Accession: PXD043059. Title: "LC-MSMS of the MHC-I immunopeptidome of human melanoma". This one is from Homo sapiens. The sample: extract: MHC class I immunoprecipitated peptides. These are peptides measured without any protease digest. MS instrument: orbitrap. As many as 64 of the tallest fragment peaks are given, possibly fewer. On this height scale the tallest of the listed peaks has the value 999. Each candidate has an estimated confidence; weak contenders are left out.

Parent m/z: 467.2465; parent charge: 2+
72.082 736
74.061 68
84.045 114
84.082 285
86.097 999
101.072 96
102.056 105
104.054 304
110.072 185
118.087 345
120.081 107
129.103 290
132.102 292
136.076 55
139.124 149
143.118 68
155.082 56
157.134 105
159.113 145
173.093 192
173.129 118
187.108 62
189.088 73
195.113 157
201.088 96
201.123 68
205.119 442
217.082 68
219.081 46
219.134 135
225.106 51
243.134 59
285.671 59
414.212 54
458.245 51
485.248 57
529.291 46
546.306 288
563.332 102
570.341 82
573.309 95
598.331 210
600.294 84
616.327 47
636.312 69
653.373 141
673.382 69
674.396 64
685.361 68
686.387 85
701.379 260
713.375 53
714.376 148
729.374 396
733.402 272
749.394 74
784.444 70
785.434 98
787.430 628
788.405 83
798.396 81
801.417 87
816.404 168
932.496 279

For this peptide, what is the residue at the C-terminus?
Valine (V).

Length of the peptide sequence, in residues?
It has 9 residues.

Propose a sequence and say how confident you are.
#1 AEGRALMSV (confidence 0.99)

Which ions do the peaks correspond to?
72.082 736 imm(V)
74.061 68 ?
84.045 114 imm(E-H2O)
84.082 285 ?
86.097 999 imm(L/I)
101.072 96 ?
102.056 105 imm(E)
104.054 304 imm(M)
110.072 185 ?
118.087 345 y1
120.081 107 ?
129.103 290 ?
132.102 292 ?
136.076 55 ?
139.124 149 ?
143.118 68 ?
155.082 56 ?
157.134 105 ?
159.113 145 ?
173.093 192 a2
173.129 118 ?
187.108 62 y2-H2O
189.088 73 ?
195.113 157 ?
201.088 96 b2
201.123 68 ?
205.119 442 y2
217.082 68 ?
219.081 46 int MS
219.134 135 ?
225.106 51 ?
243.134 59 ?
285.671 59 ?
414.212 54 b4
458.245 51 precursor-H2O++
485.248 57 b5
529.291 46 ?
546.306 288 ?
563.332 102 ?
570.341 82 a6
573.309 95 ?
598.331 210 b6
600.294 84 ?
616.327 47 ?
636.312 69 ?
653.373 141 ?
673.382 69 ?
674.396 64 ?
685.361 68 ?
686.387 85 ?
701.379 260 a7
713.375 53 ?
714.376 148 ?
729.374 396 b7
733.402 272 y7
749.394 74 ?
784.444 70 ?
785.434 98 ?
787.430 628 ?
788.405 83 a8
798.396 81 b8-H2O
801.417 87 ?
816.404 168 b8
932.496 279 ?

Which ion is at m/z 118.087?
m/z 118.087 is due to y1, that is, the last residue (V), charge 1+.